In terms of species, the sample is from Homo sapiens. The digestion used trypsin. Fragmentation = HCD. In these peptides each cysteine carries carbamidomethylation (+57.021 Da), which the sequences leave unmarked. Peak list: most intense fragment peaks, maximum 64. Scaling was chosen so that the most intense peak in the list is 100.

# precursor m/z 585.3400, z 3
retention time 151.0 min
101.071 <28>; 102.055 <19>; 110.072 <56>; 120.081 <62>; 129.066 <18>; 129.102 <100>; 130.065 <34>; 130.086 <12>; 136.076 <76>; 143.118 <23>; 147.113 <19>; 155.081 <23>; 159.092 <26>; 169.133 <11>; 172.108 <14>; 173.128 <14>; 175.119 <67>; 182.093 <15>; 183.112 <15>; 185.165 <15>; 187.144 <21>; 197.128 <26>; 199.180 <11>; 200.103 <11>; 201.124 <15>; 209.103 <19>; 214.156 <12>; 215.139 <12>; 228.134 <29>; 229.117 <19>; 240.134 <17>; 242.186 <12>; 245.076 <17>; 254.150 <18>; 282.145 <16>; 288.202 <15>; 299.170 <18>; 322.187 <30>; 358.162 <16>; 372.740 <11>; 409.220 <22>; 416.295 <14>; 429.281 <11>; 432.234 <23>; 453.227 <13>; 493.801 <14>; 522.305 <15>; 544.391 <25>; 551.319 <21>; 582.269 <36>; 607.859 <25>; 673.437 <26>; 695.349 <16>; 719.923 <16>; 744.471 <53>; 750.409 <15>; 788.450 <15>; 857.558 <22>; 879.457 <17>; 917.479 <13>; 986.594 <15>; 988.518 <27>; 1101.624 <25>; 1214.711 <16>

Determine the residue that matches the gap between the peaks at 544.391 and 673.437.
Taking the difference yields 129.046, in agreement with glutamate (E), residue mass 129.043.

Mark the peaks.
| m/z | ion |
|---|---|
| 175.119 | y1+ |
| 416.295 | y3+ |
| 544.391 | y4+ |
| 673.437 | y5+ |
| 744.471 | y6+ |
| 372.740 | y6++ |
| 857.558 | y7+ |
| 429.281 | y7++ |
| 986.594 | y8+ |
| 493.801 | y8++ |
| 1101.624 | y9+ |
| 551.319 | y9++ |
| 1214.711 | y10+ |
| 607.859 | y10++ |
| 200.103 | b2+ |
| 299.170 | b3+ |
| 719.923 | y12-NH3++ |
| 182.093 | b2-H2O+ |
| 282.145 | b3-NH3+ |
| 409.220 | b4-H2O+ |
| 522.305 | b5-H2O+ |
| 750.409 | b7-H2O+ |
| 879.457 | b8-H2O+ |
| 101.071 | a1+ |
| 172.108 | a2+ |
| 358.162 | internal-LDE |
| 102.055 | E immonium |

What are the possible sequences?
QAVQILDELAEKLKR, highly likely, 90%

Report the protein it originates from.
Endophilin-A2 (SH3GL1, Q99961), residues 228 to 242.